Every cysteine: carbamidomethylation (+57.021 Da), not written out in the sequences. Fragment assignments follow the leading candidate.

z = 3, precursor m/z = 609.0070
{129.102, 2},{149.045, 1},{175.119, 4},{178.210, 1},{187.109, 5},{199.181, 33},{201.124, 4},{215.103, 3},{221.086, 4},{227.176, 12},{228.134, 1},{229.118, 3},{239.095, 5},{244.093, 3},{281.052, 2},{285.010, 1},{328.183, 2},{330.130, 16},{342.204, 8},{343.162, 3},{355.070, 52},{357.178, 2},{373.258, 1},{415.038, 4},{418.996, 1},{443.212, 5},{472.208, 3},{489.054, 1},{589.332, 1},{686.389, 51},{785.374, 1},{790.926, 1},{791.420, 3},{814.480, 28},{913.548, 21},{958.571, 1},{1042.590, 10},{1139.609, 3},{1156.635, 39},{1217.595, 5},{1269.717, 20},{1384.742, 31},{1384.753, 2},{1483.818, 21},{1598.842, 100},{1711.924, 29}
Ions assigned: 175.119 is y1 +R; 373.258 is y3 +VV; 589.332 is y5 +SE; 686.389 is y6 +P; 814.480 is y7 +K; 913.548 is y8 +V; 1042.590 is y9 +E; 1156.635 is y10 +N; 1269.717 is y11 +I; 1384.742 is y12 +D; 1483.818 is y13 +V; 1598.842 is y14 +D; 1711.924 is y15 +L; 227.176 is b2 +LL; 342.204 is b3 +D; 790.926 is y14-H2O^2+; 199.181 is a2; 187.109 is internal DV-CO; 201.124 is internal LD-CO; 215.103 is internal DV; 228.134 is internal IN; 229.118 is internal LD; 244.093 is internal NE; 330.130 is internal DVD; 343.162 is internal DIN; 357.178 is internal INE; 443.212 is internal LDVD; 472.208 is internal DINE
ID: LLDVDINEVKPSEVVR (confidence 99%)
Modifications: none
Chemical formula: C80H137N21O27
Precursor error: -0.1 ppm
Explained intensity: 83%
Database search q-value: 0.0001
Neutral mass: 1823.999 Da

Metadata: The study covers Spodoptera frugiperda and Trichoplusia ni. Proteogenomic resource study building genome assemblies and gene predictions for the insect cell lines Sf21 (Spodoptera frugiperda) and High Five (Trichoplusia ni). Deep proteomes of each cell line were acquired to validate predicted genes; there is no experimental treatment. Sample details: strain: High Five; material: cells; extract: tryptic peptides, high pH reversed-phase prefractionated; method: MaxQuant Andromeda peak list, HCD FTMS. Peptides were generated by digestion with trypsin. Note that fragments of known charge are reported as if singly charged.